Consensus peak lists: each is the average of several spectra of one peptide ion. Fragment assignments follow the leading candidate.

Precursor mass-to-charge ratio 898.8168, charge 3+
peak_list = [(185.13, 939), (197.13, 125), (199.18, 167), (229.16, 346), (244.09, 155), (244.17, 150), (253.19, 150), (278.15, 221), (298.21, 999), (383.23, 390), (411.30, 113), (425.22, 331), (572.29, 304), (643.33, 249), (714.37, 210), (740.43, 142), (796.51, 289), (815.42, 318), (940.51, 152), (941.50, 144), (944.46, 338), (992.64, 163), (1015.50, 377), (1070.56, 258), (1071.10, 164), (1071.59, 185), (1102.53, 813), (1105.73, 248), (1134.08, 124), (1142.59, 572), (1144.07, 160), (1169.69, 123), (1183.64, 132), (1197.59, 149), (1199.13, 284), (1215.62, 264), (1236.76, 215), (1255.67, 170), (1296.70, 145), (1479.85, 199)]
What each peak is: {"185.13": "b_2", "197.13": "internal PV", "244.09": "internal NE", "278.15": "y_2", "298.21": "b_3", "411.30": "b_4", "425.22": "y_3", "572.29": "y_4", "643.33": "y_5", "714.37": "y_6", "740.43": "b_14^2", "796.51": "b_8", "815.42": "y_7", "944.46": "y_8", "992.64": "b_10", "1015.50": "y_9", "1102.53": "y_10", "1134.08": "y_21-NH3^2", "1142.59": "y_21^2", "1199.13": "y_22^2", "1215.62": "y_11", "1236.76": "b_12", "1255.67": "y_23^2", "1479.85": "b_14"}
Peptide matches:
  AILLGATRPVLMNELSAETAAFFMK	firm, 99%
Modifications: none
Molecular formula: C122H200N30O34S2
Monoisotopic mass: 2693.4285 Da
Explained intensity: 72%
Bond coverage: 16 of 24
Residues whose order the peaks leave open: A1-I2, G5-R8, P9-V10, L11-M12, N13-E14, M24-K25

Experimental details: The analysed material came from Escherichia coli. Peptide fragmentation: HCD.